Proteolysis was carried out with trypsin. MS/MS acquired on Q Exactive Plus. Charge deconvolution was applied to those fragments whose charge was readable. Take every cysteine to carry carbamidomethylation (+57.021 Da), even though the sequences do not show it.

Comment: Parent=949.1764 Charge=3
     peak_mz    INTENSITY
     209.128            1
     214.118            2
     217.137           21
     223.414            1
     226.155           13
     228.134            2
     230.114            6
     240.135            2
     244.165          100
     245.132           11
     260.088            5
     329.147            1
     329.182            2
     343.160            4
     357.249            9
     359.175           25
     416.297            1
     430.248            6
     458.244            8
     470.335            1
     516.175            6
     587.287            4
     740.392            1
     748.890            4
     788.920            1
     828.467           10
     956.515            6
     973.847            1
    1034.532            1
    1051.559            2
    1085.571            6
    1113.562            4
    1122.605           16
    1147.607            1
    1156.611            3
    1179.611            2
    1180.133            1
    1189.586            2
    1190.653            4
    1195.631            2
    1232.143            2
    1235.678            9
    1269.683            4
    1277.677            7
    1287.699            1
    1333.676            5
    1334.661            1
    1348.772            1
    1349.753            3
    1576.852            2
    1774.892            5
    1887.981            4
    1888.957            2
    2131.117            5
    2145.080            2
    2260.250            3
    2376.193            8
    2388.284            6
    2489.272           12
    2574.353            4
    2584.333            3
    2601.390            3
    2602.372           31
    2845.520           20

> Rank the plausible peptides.
* MINVEKIQEAIGELSNTAYRDLIPK (confident, 99%)

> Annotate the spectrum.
{"244.165": "y2", "2602.372": "b23", "359.175": "b3", "217.137": "a2", "2845.520": "prec", "226.155": "y2-H2O", "2489.272": "b22", "245.132": "b2", "828.467": "b7", "1235.678": "y22-NH3(2+)", "357.249": "y3", "458.244": "b4", "2376.193": "b21", "1277.677": "y11", "430.248": "a4", "956.515": "b8", "1085.571": "b9", "2388.284": "y21", "2131.117": "y19", "343.160": "internal-NVE", "587.287": "b5", "1269.683": "b11", "1190.653": "y10", "2574.353": "a23", "2584.333": "b23-H2O", "2601.390": "y23", "1156.611": "b10", "214.118": "internal-NV", "228.134": "internal-IN", "1576.852": "y14", "1179.611": "b21-H2O(2+)", "329.147": "internal-QEA", "470.335": "y4", "788.920": "y14(2+)"}

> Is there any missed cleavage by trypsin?
Missed sites: 2, after K6 and R20.

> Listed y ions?
y2, y3, y4, y10, y11, y14, y19, y21 and y23.

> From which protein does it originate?
Archaeal A1A0-type ATP synthase, subunit C (atpC, A0A060HTY0), residues 252 to 276.